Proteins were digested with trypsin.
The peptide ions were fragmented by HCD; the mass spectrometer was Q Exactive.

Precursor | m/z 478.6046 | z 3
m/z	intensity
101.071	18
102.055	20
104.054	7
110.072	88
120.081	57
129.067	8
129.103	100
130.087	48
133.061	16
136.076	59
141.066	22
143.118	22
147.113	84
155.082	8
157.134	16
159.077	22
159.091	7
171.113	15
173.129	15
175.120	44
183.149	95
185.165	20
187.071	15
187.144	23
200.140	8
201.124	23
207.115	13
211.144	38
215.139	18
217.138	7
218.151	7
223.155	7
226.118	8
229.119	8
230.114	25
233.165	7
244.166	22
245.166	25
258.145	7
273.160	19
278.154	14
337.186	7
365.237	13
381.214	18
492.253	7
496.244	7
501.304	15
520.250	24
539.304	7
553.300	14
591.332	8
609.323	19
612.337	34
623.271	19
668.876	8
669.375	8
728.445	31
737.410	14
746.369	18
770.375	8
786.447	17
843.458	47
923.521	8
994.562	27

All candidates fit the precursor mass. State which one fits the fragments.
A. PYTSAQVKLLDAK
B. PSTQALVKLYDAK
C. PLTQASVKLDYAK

It's C: PLTQASVKLDYAK.

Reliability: 99%
Identified fragments: y1 = 147.113, y2 = 218.151, y3 = 381.214, y4 = 496.244, y5 = 609.323, y8 = 923.521, y9 = 994.562, y11^2+ = 612.337, y12^2+ = 668.876, b2 = 211.144, y1-H2O = 129.103, y1-NH3 = 130.087, y2-H2O = 200.140, y2-NH3 = 201.124, y10-NH3^2+ = 553.300, a2 = 183.149, ASV internal = 258.145, imm Q = 101.071, imm Y = 136.076, y12^2+ iso1 = 669.375